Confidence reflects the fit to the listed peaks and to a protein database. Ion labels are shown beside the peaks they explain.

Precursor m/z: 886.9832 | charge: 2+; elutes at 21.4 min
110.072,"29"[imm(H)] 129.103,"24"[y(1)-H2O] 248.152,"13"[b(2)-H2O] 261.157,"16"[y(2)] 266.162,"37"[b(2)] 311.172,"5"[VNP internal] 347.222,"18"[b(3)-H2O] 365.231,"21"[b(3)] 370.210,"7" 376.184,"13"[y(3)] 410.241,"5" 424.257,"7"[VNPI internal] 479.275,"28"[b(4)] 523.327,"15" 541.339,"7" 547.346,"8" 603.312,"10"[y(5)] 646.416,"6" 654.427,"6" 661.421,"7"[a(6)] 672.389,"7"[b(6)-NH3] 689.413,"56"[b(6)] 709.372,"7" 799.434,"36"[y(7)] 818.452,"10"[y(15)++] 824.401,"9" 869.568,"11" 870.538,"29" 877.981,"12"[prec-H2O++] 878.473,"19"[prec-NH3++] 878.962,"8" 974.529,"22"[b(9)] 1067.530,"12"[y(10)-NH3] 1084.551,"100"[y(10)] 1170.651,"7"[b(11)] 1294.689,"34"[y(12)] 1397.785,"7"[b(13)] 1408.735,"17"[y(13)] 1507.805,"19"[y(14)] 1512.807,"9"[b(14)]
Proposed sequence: HKVNPIPGMPVNIDNK - confident
PTMs: none | Chemical formula: C78H129N23O22S | Calculated monoisotopic mass: 1771.9403 Da | Explained intensity: 83% | Bond coverage: 9 of 15 | Protein's organism: Methanococcus maripaludis

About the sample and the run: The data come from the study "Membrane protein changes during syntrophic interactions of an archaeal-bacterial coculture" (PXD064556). Species listed for the study: Nitratidesulfovibrio vulgaris str. Hildenborough and Methanococcus maripaludis S2. Sample details: material: whole cells; medium: CCMA medium, anaerobic, 37 °C; time: stationary phase. The peptides result from digestion with trypsin. Note that the data were acquired on Orbitrap Exploris 480 with HCD fragmentation.